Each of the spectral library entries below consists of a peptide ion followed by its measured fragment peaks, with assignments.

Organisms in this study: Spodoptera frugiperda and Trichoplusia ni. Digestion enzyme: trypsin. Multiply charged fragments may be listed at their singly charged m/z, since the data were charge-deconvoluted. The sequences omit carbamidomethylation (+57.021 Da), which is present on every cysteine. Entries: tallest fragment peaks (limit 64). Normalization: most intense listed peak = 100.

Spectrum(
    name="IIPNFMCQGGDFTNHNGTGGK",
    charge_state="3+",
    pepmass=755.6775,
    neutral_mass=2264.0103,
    mz=np.array([110.072,115.087,120.081,129.103,130.087,133.043,136.076,147.113,167.082,169.134,173.129,174.088,178.065,184.109,186.088,197.129,199.181,201.124,202.083,204.135,212.103,226.119,227.176,229.118,234.124,249.160,261.157,262.118,267.109,289.096,296.197,343.162,355.161,359.172,397.187,413.214,419.225,490.213,512.285,533.269,592.274,670.329,677.323,686.799,738.379,767.327,784.371,853.406,885.416,952.476,1006.490,1032.488,1053.523,1166.608,1204.536,1232.603,1261.558,1265.679,1372.593,1461.801,1549.642,1680.684,1827.747,2038.855]),
    abundance=np.array([13,8,26,18,7,11,13,12,14,13,10,8,10,15,7,20,72,100,16,7,85,14,15,24,10,7,17,9,8,13,21,11,9,52,10,30,15,9,12,19,8,20,8,9,79,10,8,22,14,10,10,24,27,19,8,20,32,8,7,13,21,13,9,12]),
    assignment=["imm H","","imm F","y1-H2O","y1-NH3","imm C(cam)","","y1","","","","","","","","","a2","","","y2","","","b2","","","","y3","","","","","","","int. PNF","","","y5","int. PNFM","","y6","","y7","","y14-NH3 2+","","","y8","","y9","","","y10","","","y12","","y13","","y14-NH3","","y15","y16","y17","y19"]
)
Assignment confidence: 0.99

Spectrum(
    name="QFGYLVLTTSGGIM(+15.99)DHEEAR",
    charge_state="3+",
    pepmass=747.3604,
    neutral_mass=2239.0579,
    mz=np.array([110.072,120.081,129.102,130.086,136.076,147.113,175.119,180.102,185.092,185.165,187.144,193.097,197.128,213.160,215.139,221.092,230.129,231.112,246.156,248.139,249.162,258.124,259.106,261.126,275.139,276.134,298.172,310.176,323.171,333.156,334.177,357.249,368.160,375.199,438.202,450.213,451.195,478.208,479.193,504.240,515.332,591.292,592.283,630.356,641.299,690.358,745.384,756.326,839.362,973.514,1009.467,1066.489,1083.547,1101.572,1130.486,1153.520,1217.518,1232.610,1254.568,1318.570,1355.615,1419.614,1468.699,1532.701]),
    abundance=np.array([6,16,11,6,100,9,20,44,9,16,7,13,10,16,7,8,11,22,23,22,6,7,12,19,7,9,8,11,6,9,16,7,8,8,6,6,29,6,23,7,10,8,12,10,35,14,14,11,19,10,13,21,7,7,9,24,24,25,19,20,18,17,9,7]),
    assignment=["imm H","imm F","","","imm Y","","y1","","","int. LV-CO","int. LT-CO","int. GY-CO","int. LT-H2O","int. LV","int. LT","int. GY","","","y2","a2","","b2-H2O","b2-NH3","int. IM(+15.99)","","b2","","","","b3","int. GYL","","int. FGY","y3","","","","b4-H2O","b4-NH3","y4","","b5-H2O","","","y5","b6-H2O","","y6","y7-CH4SO","","y9-CH4SO","y10-CH4SO","","","y10","y11-CH4SO","y11","","y12-CH4SO","y12","y13-CH4SO","y13","y14-CH4SO","y14"]
)
Assignment confidence: 0.99

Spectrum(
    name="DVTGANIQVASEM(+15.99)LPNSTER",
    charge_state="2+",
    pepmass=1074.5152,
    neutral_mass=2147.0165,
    mz=np.array([159.077,175.119,187.108,200.139,215.102,228.134,230.114,242.150,243.109,299.172,304.162,316.150,327.130,328.198,339.165,344.157,345.138,355.161,356.194,373.172,405.210,412.220,416.215,426.200,429.245,440.218,444.209,457.242,492.243,513.229,523.213,540.239,541.226,555.245,558.251,566.292,568.276,626.317,636.298,654.312,671.336,686.310,703.337,782.368,799.393,816.421,881.437,899.459,963.457,1028.501,1092.499,1115.532,1179.532,1186.570,1250.568,1285.639,1349.637,1396.675,1413.698,1460.671,1477.698,1526.781,1590.781,1640.824]),
    abundance=np.array([11,27,18,11,18,11,10,6,11,6,9,11,6,6,6,27,12,15,16,10,9,6,10,9,6,11,21,19,10,9,9,5,20,7,19,6,7,6,5,13,28,13,100,9,8,20,8,16,12,10,9,36,29,65,51,37,25,15,41,10,24,12,6,10]),
    assignment=["int. TG","y1","a2","int. NI-CO","b2","int. NI","int. TGA","int. IQ","int. GAN","int. ANI","y2","b3","","","","int. TGAN","","b4-H2O","int. NIQ","b4","y3","int. LPNS","a5","b5-H2O","","","b5","","y4","","","b6-H2O","b6-NH3","","b6","","","","","b7-NH3","b7","y6-NH3","y6","b8-NH3","b8","y7","b9-NH3","y8-CH4SO","y8","y9-CH4SO","y9","y10-CH4SO","y10","y11-CH4SO","y11","y12-CH4SO","y12","","y13-CH4SO","y13-NH3","y13","y14-CH4SO","y14","y15-CH4SO"]
)
Assignment confidence: 0.99